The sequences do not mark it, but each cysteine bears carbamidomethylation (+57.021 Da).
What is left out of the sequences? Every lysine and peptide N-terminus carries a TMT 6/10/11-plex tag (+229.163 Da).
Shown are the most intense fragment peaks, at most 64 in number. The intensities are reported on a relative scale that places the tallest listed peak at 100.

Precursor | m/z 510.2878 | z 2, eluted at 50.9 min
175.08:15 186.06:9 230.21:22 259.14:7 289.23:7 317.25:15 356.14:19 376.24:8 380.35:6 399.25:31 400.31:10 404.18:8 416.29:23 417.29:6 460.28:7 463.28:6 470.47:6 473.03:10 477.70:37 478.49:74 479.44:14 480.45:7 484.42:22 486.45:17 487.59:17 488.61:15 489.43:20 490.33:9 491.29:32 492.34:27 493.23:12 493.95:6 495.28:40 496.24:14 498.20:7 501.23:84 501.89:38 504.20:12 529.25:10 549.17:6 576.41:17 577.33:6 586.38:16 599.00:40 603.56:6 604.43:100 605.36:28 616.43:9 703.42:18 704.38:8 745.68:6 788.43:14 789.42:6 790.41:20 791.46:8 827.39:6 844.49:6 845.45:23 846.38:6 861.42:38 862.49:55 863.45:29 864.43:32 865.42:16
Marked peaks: y1 (175.08), y4 (416.29), y5 (529.25), y6 (616.43), y7 (703.42), b1 (317.25), b2 (404.18), b3 (491.29), b4 (604.43), b6 (788.43), b7 (845.45), y4-NH3 (399.25), b4-H2O (586.38), b7-H2O (827.39), a1 (289.23), a2 (376.24), a3 (463.28), a4 (576.41), p-H2O++ (501.23), y4-NH3 13C (400.31), y4 13C (417.29), b4 13C (605.36), y7 13C (704.38), b6 13C (789.42), b7 13C (846.38)
ID: SSSLPSGR 99%
Mods: only the fixed ones
Explained intensity: 40%
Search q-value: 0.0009
Source protein: Zinc finger protein 592 (ZNF592, Q92610)
Protein's organism: Homo sapiens
Precursor neutral mass: 1018.561 Da

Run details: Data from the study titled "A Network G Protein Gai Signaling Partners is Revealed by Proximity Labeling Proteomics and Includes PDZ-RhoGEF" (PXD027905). The origin of the sample is Homo sapiens. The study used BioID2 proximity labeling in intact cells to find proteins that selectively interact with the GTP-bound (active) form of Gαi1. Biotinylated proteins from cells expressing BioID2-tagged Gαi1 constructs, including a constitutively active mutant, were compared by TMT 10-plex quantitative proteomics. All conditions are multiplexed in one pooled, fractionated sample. Proteolysis: trypsin. The fragmentation method was CID, and the measurements were made on Orbitrap Fusion. Fragment m/z values are accurate only to about 0.5.